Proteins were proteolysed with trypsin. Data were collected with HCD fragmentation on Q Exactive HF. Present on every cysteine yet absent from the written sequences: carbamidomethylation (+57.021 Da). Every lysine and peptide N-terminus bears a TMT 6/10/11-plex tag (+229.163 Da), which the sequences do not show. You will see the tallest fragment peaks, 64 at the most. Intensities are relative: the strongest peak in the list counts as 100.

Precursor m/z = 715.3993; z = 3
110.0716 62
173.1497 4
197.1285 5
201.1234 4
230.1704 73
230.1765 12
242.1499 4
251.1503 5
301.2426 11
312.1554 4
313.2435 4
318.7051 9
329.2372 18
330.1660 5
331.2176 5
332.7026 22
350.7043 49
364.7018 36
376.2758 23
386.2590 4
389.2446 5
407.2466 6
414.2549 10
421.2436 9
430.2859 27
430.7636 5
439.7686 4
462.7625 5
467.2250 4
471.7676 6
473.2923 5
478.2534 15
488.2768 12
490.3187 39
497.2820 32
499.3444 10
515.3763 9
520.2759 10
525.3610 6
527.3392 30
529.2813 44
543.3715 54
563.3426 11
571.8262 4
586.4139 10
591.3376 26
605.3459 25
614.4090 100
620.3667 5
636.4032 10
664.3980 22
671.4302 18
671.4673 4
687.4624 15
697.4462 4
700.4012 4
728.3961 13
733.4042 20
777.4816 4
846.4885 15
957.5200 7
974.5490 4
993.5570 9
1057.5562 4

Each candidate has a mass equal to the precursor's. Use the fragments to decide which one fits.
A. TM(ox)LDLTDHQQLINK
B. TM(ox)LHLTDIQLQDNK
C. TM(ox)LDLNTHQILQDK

TM(ox)LHLTDIQLQDNK, labeled B. Series b and y, matched ions: 5 for A, 15 for B and 4 for C.

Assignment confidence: 0.99
Explained peaks: y1 376.2758; y2 490.3187; y3 605.3459; y4 733.4042; y5 846.4885; y6 974.5490; b1 331.2176; b2 478.2534; b3 591.3376; b4 728.3961; b4++ 364.7018; b5++ 421.2436; b6++ 471.7676; b7 1057.5562; b7++ 529.2813; y2-NH3 473.2923; y6-NH3 957.5200; b2-CH4SO 414.2549; b3-CH4SO 527.3392; b4-CH4SO 664.3980; b5-CH4SO 777.4816; b6-H2O++ 462.7625; b7-CH4SO 993.5570; b7-H2O++ 520.2759; a3 563.3426; a4 700.4012; int(LTD-H2O) 312.1554; int(LTD) 330.1660; int(HLTD) 467.2250; Imm-H 110.0716; cleaved tag 230.1704